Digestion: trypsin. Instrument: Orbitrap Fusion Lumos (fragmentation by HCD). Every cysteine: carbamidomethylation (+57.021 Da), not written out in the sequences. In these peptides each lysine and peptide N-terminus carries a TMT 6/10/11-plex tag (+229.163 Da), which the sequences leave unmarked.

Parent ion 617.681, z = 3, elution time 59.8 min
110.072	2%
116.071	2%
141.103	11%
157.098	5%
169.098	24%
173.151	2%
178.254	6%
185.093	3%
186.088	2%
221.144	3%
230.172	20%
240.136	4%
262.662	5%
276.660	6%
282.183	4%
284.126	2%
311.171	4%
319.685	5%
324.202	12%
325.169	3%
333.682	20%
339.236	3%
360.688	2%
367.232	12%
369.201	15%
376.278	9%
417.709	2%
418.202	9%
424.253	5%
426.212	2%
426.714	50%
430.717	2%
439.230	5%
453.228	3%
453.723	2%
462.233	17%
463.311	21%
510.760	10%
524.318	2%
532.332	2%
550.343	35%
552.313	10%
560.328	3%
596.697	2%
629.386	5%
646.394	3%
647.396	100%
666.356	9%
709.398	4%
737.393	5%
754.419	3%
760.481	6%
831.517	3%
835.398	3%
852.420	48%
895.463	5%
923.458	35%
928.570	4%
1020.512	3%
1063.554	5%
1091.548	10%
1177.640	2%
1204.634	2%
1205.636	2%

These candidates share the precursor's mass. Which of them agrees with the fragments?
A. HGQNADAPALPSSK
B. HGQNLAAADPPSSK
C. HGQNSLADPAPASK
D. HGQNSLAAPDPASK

Final answer: A, HGQNADAPALPSSK.

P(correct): 0.99
Assigned peaks:
* 647.40 = y4
* 426.71 = b6(2+)
* 852.42 = b6
* 550.34 = y3
* 923.46 = b7
* 169.10 = int. AP
* 463.31 = y2
* 230.17 = intact tag
* 333.68 = b4(2+)
* 462.23 = b7(2+)
* 369.20 = b5(2+)
* 324.20 = y4(2+)
* 367.23 = b1
* 141.10 = int. AP-CO
* 1091.55 = b9
* 510.76 = b8(2+)
* 552.31 = b3
* 666.36 = b4
* 418.20 = b6-NH3(2+)
* 376.28 = y1
* 276.66 = b3(2+)
* 760.48 = y5
* 1063.55 = a9
* 424.25 = b2
* 895.46 = a7
* 737.39 = b5
* 629.39 = y4-H2O
* 157.10 = int. PS-CO
* 709.40 = a5
* 928.57 = y7
* 282.18 = int. PAL
* 240.14 = int. APA
* 325.17 = b4-NH3(2+)
* 1020.51 = b8
* 453.23 = b7-H2O(2+)
* 339.24 = a1
* 835.40 = b6-NH3
* 831.52 = y6
* 185.09 = int. PS
* 417.71 = b6-H2O(2+)
* 532.33 = y3-H2O
* 360.69 = b5-NH3(2+)
* 1205.64 = b10 iso1
* 453.72 = b7-NH3(2+)
* 1204.63 = b10
* 186.09 = int. GQ
* 110.07 = imm H
* 284.13 = int. DAP
* 524.32 = a3